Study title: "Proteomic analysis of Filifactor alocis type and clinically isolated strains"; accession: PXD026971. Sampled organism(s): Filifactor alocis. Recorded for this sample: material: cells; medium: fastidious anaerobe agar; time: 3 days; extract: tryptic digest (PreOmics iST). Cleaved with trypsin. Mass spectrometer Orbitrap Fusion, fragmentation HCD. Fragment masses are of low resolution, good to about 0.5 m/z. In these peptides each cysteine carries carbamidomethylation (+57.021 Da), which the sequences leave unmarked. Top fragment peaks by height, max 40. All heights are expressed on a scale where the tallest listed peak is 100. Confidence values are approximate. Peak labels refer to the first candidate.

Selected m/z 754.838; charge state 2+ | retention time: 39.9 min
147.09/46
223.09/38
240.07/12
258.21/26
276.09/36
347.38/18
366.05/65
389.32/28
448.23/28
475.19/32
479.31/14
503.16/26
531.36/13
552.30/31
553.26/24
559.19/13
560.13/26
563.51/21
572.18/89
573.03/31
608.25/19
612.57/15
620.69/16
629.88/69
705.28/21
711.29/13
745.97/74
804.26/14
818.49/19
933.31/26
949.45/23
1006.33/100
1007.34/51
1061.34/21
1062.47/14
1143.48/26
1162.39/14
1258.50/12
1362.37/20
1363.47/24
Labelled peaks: y1 = 147.09 | a2 = 223.09 | y2 = 276.09 | b3 = 366.05 | y4 = 448.23 | y8(2+) = 475.19 | b4 = 503.16 | b9(2+) = 531.36 | y5-NH3 = 559.19 | b5 = 560.13 | y10(2+) = 572.18 | y11-H2O(2+) = 620.69 | y11(2+) = 629.88 | y6 = 705.28 | y12(2+) = 711.29 | parent-H2O(2+) = 745.97 | b7 = 804.26 | y7 = 818.49 | b8 = 933.31 | y8 = 949.45 | y9 = 1006.33 | y9 iso1 = 1007.34 | b9 = 1061.34 | b9 iso1 = 1062.47 | y10 = 1143.48 | b10 = 1162.39 | y11 = 1258.50 | b12 = 1362.37
Top hit: SYDHGMLEQTAEK
Estimated probability: 99%
Not ruled out: none close
Explained intensity: 78% | Backbone bonds with an ion: 12 of 12 | From protein: Small ribosomal subunit protein uS10 (rpsJ, D6GQ73) | Protein positions: 13-25 | Observed mass: 1507.661 Da